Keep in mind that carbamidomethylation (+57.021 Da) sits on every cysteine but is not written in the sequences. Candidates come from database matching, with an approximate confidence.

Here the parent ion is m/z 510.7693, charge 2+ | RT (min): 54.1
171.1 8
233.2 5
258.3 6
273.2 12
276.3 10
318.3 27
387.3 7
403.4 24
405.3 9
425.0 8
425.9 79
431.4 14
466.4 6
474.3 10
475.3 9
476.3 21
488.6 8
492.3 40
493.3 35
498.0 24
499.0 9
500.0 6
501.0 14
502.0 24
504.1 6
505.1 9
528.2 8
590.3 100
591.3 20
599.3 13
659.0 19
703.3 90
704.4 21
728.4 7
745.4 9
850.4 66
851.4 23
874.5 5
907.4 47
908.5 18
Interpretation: LGFINAEEK (prob. 0.99)
Intensity explained: 72%
Cleavages seen: 8 of 8
Organism: Borreliella burgdorferi
Peak identities:
| m/z | ion |
|---|---|
| 171.1 | b2 |
| 258.3 | y2-H2O |
| 276.3 | y2 |
| 318.3 | b3 |
| 387.3 | y3-H2O |
| 405.3 | y3 |
| 425.9 | y7²⁺ |
| 431.4 | b4 |
| 476.3 | y4 |
| 502.0 | parent-H2O²⁺ |
| 528.2 | b5-NH3 |
| 590.3 | y5 |
| 591.3 | y5 iso1 |
| 599.3 | b6-NH3 |
| 703.3 | y6 |
| 704.4 | y6 iso1 |
| 728.4 | b7-NH3 |
| 745.4 | b7 |
| 850.4 | y7 |
| 851.4 | y7 iso1 |
| 874.5 | b8 |
| 907.4 | y8 |
| 908.5 | y8 iso1 |

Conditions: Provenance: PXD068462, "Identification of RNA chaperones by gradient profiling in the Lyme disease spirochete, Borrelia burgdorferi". The sample was sourced from Borreliella burgdorferi. The sample: run type: fraction series; strain: B31-5A4; material: cell lysate; medium: BSK-II medium; extract: glycerol gradient 10-40% fraction; fraction: fraction 7. The peptides result from digestion with trypsin. Instrument: LTQ Orbitrap Velos (fragmentation by CID). Low-resolution MS/MS; allow 0.5 m/z on fragment masses.